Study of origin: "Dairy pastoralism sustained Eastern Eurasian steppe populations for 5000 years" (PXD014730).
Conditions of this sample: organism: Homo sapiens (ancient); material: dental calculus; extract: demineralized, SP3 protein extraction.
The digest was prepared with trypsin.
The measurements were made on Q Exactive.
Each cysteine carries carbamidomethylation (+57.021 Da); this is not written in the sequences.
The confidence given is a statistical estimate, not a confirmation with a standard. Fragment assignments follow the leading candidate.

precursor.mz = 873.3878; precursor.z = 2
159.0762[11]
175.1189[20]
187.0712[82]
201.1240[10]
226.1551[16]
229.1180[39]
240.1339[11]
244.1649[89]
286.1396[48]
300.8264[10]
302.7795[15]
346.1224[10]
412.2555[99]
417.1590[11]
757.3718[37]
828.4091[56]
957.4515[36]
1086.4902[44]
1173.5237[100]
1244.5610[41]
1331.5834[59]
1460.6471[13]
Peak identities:
a2: 159.0762
b2: 187.0712
int. EV-CO: 201.1240
y2-H2O: 226.1551
int. EV: 229.1180
y2: 244.1649
b3: 286.1396
int. SQ(+0.98)E: 346.1224
y4: 412.2555
int. ASQ(+0.98)E: 417.1590
y7: 757.3718
y8: 828.4091
y9: 957.4515
y10: 1086.4902
y11: 1173.5237
y12: 1244.5610
y13: 1331.5834
y14: 1460.6471
Putative IDs:
1. GEVESASQ(+0.98)EASEEPAPK - very high
Mods: deamidation on Q8; Share of listed intensity explained: 93%; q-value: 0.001; Measured neutral mass: 1744.761 Da